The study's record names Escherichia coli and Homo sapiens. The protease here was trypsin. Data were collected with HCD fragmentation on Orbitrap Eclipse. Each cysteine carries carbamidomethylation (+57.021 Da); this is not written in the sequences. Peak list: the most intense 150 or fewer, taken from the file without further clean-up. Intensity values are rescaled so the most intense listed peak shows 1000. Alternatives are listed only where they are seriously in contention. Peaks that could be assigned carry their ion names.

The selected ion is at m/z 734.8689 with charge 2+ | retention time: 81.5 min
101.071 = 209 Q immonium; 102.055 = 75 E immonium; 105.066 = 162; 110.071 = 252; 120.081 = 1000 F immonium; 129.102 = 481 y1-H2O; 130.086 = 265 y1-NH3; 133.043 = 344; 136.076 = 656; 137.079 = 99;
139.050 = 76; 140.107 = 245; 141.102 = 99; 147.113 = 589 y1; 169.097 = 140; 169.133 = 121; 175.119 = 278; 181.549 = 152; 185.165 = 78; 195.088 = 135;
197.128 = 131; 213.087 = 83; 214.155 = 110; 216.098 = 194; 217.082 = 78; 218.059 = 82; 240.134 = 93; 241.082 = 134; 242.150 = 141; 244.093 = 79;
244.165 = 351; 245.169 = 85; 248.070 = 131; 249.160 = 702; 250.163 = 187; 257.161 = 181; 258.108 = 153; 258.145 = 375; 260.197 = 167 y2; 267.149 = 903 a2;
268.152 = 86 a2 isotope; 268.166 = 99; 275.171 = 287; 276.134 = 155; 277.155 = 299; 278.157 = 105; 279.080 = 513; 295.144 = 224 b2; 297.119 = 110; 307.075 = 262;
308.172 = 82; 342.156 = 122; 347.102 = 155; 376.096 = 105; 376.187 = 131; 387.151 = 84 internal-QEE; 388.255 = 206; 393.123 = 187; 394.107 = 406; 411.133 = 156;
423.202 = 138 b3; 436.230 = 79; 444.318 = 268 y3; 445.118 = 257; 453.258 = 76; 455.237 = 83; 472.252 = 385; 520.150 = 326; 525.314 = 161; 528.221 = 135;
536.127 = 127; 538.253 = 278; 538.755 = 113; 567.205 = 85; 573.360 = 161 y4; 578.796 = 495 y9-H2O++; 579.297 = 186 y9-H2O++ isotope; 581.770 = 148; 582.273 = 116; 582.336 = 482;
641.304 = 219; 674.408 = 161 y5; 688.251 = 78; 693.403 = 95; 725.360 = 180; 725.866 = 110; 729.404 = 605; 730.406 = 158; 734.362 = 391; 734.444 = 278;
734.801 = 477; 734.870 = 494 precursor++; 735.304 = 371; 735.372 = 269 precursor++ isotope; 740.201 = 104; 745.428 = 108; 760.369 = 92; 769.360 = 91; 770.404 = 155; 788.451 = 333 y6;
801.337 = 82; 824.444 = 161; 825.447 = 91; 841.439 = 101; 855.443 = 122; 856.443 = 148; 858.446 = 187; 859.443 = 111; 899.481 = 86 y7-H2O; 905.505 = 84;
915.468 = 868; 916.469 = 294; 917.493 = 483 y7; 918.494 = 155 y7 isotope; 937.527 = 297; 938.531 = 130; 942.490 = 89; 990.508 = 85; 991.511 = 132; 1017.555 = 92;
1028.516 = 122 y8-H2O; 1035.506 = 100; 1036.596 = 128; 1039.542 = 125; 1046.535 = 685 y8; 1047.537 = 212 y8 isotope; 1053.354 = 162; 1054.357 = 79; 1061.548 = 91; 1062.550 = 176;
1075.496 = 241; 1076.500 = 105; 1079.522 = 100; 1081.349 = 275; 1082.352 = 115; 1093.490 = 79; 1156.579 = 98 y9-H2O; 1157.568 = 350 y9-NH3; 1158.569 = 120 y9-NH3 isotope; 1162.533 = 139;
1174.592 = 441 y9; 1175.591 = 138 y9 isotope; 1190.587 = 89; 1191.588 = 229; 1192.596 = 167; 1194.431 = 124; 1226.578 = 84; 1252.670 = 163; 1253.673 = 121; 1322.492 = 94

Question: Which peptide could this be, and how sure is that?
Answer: FFQEENTEK[Propionyl]LK
Match confidence: 90%
Alternatives: n/a

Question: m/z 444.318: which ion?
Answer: The ion at m/z 444.318 is y3, corresponding to the last 3 residues (KLK), charge 1+.